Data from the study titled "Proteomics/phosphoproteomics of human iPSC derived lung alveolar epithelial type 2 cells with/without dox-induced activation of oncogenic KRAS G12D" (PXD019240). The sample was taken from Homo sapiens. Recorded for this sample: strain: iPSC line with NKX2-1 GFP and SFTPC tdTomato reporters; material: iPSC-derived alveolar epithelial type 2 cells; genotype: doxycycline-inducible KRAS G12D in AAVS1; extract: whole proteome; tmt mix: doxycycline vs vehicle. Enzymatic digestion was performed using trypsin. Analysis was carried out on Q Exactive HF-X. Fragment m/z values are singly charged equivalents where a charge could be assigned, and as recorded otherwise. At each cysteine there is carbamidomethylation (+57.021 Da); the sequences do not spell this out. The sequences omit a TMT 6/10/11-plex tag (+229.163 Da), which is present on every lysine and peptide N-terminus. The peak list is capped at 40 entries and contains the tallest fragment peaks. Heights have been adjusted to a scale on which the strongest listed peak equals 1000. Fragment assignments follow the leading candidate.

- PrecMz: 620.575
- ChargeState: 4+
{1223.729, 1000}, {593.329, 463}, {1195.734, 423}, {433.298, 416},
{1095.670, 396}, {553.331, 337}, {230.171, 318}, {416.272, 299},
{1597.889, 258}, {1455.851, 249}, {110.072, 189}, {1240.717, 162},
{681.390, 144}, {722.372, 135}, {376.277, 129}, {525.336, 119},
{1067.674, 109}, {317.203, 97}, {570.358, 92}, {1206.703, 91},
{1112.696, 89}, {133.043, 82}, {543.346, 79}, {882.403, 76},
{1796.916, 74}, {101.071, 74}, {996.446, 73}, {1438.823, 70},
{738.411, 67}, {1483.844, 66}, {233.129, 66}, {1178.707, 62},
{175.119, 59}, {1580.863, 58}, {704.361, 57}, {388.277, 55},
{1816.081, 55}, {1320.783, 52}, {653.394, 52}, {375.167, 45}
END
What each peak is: [(376.277, "y1"), (433.298, "y2"), (593.329, "y3"), (722.372, "y4"), (882.403, "y5"), (996.446, "y6"), (317.203, "b1"), (416.272, "b2"), (553.331, "b3"), (681.390, "b4"), (738.411, "b5"), (1095.670, "b6"), (1223.729, "b7"), (1320.783, "b8"), (1483.844, "b9"), (1597.889, "b10"), (704.361, "y4-H2O"), (1206.703, "b7-NH3"), (1580.863, "b10-NH3"), (388.277, "a2"), (525.336, "a3"), (653.394, "a4"), (1067.674, "a6"), (1195.734, "a7"), (1455.851, "a9"), (375.167, "PYN internal"), (543.346, "QGK internal"), (101.071, "Imm-Q"), (110.072, "Imm-H"), (133.043, "Imm-C(cam)"), (230.171, "cleaved tag")]
Candidate peptides:
  SVHQGKQPYNCECGK - 0.99
PTMs: only the fixed ones | Backbone bonds with an ion: 14 of 14 | Protein: Zinc finger protein 62 homolog (ZFP62, Q8NB50) | Taxon: Homo sapiens | Residues the ladder does not order: none